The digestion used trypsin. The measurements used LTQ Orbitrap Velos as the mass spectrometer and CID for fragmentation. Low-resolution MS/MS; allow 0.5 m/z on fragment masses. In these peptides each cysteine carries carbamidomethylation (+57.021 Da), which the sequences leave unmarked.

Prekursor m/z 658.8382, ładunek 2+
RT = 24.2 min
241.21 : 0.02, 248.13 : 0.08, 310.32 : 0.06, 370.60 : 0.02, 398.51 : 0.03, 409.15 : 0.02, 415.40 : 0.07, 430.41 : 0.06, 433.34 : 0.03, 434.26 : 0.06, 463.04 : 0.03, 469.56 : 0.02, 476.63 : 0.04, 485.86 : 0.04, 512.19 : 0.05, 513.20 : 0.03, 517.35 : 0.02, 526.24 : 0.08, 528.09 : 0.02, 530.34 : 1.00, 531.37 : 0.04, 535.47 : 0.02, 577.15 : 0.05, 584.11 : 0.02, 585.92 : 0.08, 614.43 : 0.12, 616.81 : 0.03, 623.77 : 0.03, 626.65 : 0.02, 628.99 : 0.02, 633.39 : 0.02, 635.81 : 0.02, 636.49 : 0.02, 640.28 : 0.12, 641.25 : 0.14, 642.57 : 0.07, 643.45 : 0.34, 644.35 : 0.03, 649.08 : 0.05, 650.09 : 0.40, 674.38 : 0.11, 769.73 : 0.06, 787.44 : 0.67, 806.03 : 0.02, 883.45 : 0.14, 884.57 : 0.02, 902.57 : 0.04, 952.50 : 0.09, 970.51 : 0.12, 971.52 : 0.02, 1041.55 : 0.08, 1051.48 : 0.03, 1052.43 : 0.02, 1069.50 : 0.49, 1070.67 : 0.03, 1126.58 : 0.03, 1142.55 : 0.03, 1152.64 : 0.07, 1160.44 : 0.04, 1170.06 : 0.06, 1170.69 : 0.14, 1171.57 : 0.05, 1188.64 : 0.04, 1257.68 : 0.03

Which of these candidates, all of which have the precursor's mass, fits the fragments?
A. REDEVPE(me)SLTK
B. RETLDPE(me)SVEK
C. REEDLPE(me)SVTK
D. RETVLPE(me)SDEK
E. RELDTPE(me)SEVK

Answer: C
Matched b and y ion counts: 9 for A, 5 for B, 18 for C, 5 for D and 3 for E.

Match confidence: 90%
Explained peaks: 248.13 [y2 +TK]; 434.26 [y4 +SV]; 674.38 [y6 +PE(me)]; 787.44 [y7 +L]; 902.57 [y8 +D]; 415.40 [b3 +REE]; 530.34 [b4 +D]; 643.45 [b5 +L]; 883.45 [b7 +PE(me)]; 970.51 [b8 +S]; 1069.50 [b9 +V]; 1170.69 [b10 +T]; 512.19 [b4-H2O]; 952.50 [b8-H2O]; 1051.48 [b9-H2O]; 1152.64 [b10-H2O]; 1041.55 [a9]; 650.09 [precursor-H2O²⁺]; 531.37 [b4 iso1]; 644.35 [b5 iso1]; 971.52 [b8 iso1]; 1070.67 [b9 iso1]; 1171.57 [b10 iso1]